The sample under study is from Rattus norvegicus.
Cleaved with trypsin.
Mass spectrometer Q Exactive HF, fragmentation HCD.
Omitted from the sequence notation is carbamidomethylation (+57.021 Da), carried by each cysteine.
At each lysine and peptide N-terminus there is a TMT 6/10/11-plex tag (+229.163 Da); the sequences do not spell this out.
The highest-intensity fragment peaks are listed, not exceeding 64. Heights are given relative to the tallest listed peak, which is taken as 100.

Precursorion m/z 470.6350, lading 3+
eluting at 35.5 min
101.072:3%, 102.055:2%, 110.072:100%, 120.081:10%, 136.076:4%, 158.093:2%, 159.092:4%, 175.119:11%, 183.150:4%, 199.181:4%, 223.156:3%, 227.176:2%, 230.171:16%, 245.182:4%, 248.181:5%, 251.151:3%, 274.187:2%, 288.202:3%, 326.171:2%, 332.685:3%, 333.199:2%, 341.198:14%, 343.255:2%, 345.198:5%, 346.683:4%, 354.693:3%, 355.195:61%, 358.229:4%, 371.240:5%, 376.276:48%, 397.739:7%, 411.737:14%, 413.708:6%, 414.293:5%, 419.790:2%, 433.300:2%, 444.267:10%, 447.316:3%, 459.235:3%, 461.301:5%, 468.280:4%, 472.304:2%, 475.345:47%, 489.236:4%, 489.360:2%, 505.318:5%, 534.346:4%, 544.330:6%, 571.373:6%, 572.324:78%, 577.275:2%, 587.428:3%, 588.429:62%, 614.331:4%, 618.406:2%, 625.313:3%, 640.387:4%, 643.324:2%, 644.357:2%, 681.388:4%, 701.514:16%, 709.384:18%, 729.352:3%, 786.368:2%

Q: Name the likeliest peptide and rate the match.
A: DVQHLLVK
Match confidence: firm, 99%

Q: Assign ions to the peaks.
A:
y1	376.276
y2	475.345
y3	588.429
y4	701.514
y5++	419.790
b1	345.198
b2	444.267
b3	572.324
b4	709.384
b4++	355.195
b5++	411.737
b6++	468.280
b4-NH3++	346.683
a3	544.330
a4	681.388
int LL-CO	199.181
int HL-CO	223.156
int LL	227.176
int HL	251.151
immonium Q	101.072
immonium H	110.072
cleaved tag	230.171

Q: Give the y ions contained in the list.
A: y1, y2, y3, y4 and y5.

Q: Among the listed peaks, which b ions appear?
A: b1, b2, b3, b4, b5 and b6.